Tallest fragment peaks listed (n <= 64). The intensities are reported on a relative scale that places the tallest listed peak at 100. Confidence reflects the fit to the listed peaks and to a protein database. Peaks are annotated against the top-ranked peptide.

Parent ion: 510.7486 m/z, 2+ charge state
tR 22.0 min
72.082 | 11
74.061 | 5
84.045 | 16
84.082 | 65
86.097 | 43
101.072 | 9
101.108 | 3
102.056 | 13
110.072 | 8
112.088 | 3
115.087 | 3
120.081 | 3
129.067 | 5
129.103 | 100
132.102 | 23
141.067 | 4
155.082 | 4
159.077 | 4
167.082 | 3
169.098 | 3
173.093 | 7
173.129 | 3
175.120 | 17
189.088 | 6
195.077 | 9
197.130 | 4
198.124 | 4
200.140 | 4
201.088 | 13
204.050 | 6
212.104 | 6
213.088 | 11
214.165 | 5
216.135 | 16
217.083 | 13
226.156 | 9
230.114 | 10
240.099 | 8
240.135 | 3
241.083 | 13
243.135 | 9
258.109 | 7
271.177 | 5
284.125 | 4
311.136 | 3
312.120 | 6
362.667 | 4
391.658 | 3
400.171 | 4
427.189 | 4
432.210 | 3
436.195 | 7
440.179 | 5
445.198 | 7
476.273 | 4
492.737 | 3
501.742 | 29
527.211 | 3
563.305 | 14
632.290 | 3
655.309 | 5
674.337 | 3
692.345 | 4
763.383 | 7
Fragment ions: {"84.045": "imm. E-H2O", "84.082": "imm. K-NH3", "86.097": "imm. L/I", "101.072": "a1+", "101.108": "imm. K", "102.056": "imm. E", "132.102": "y1+", "230.114": "a2+", "240.099": "b2-H2O+", "241.083": "b2-NH3+", "243.135": "y2-H2O+", "258.109": "b2+", "311.136": "b3-H2O+", "312.120": "b3-NH3+", "432.210": "ESKS internal", "436.195": "b8-H2O++", "440.179": "b4-H2O+", "445.198": "b8++", "476.273": "y4+", "501.742": "p-H2O++", "527.211": "b5-H2O+", "563.305": "y5+", "655.309": "b6-H2O+", "674.337": "y6-H2O+", "692.345": "y6+", "763.383": "y7+"}
Best match: QEAESKSEL (prob. 99%)
PTMs: none
Molecular formula: C41H69N11O19
Calculated mass: 1019.4771 Da
Precursor mass error: +5.4 ppm
Matched intensity: 50%
Bonds covered: 5 of 8
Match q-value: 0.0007
Measured neutral mass: 1019.483 Da

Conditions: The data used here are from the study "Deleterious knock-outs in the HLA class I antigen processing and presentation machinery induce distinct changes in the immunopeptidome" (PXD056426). Organism of origin: Homo sapiens. Sample details: strain: HAP1; material: cultured cells; extract: HLA class I immunopeptides (W6/32 immunoprecipitation). Proteolytic digestion was not part of the sample preparation. MS2 spectra: HCD, acquired on Q Exactive HF.